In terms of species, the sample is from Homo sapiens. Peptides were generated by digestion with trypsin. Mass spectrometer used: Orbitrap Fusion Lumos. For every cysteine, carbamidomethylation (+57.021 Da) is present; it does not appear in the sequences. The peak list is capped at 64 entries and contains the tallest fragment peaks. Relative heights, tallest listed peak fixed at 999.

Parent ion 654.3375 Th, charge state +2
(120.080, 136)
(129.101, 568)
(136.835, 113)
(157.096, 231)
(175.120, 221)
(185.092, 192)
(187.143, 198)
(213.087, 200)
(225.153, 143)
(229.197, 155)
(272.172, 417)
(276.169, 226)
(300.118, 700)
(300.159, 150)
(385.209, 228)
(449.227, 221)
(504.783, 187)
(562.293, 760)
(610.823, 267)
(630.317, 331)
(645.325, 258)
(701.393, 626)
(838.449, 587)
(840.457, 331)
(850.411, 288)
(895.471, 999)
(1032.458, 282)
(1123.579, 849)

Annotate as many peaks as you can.
175.120 y1
272.172 y2
701.393 y6
838.449 y7
895.471 y8
504.783 y9++
1123.579 y10
562.293 y10++
610.823 y11++
185.092 b2
300.118 b3
157.096 a2
645.325 precursor-H2O++
213.087 internal-PD

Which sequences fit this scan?
SPDLGHSTQIPR
Assignment confidence: near certain, 99%

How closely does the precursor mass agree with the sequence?
Calculation gives m/z 654.3388, hence an error of -1.9 ppm.

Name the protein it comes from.
Phosphofurin acidic cluster sorting protein 1 (PACS1, Q6VY07), residues 534 to 545.

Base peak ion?
m/z 895.471 is identified as y8, representing the last 8 residues (GHSTQIPR), charge 1+.

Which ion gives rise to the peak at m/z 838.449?
m/z 838.449 is labelled y7, which refers to the last 7 residues (HSTQIPR), charge 1+.